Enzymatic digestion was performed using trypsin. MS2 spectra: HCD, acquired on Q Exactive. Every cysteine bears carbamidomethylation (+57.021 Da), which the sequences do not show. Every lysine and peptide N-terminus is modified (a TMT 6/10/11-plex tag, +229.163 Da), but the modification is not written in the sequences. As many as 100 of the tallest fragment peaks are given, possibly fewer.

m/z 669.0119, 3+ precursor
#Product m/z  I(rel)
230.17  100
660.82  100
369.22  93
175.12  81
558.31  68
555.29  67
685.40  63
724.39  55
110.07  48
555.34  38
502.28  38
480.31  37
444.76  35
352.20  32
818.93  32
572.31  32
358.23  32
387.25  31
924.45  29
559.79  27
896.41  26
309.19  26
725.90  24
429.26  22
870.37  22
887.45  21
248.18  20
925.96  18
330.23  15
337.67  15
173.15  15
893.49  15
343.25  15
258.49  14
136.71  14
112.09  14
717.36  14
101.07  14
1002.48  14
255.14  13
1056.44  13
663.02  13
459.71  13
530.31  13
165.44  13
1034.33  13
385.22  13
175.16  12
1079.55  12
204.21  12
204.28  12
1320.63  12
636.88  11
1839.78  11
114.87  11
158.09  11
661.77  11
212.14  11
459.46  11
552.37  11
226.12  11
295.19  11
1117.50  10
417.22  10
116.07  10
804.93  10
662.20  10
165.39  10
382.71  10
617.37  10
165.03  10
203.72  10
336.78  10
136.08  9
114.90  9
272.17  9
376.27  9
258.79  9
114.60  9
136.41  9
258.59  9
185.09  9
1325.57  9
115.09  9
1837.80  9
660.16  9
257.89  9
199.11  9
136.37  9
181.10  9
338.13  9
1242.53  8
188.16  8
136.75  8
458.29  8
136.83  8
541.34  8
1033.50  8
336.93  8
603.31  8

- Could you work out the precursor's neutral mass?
  Neutral mass: 2004.014 Da; formula: (m/z − 1.00728) × 3.

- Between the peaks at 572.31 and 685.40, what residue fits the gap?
  Measured gap 113.09 versus residue mass 113.08: a match to leucine or isoleucine (L/I).

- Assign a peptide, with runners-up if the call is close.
  AKDDDDSDIPTAQR
Estimated confidence: 0.99
Runners-up: none in contention

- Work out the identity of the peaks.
  230.17 -> cleaved tag, 660.82 -> b8++, 175.12 -> y1, 555.29 -> y5-NH3, 685.40 -> y6, 502.28 -> b5++, 444.76 -> b4++, 572.31 -> y5, 387.25 -> b3++, 559.79 -> b6++, 887.45 -> y8, 112.09 -> imm R-NH3, 717.36 -> b9++, 101.07 -> imm Q, 1002.48 -> y9, 1320.63 -> b8, 158.09 -> y1-NH3, 1117.50 -> y10, 603.31 -> b7++
Another precursor seems to contribute: LHHM[+15.9949]SVADSGEYVCR, charge 3, m/z 669.32; its peaks: 480.31 -> b2, 617.37 -> b3, 870.37 -> y7, 1056.44 -> y9, 1242.53 -> y11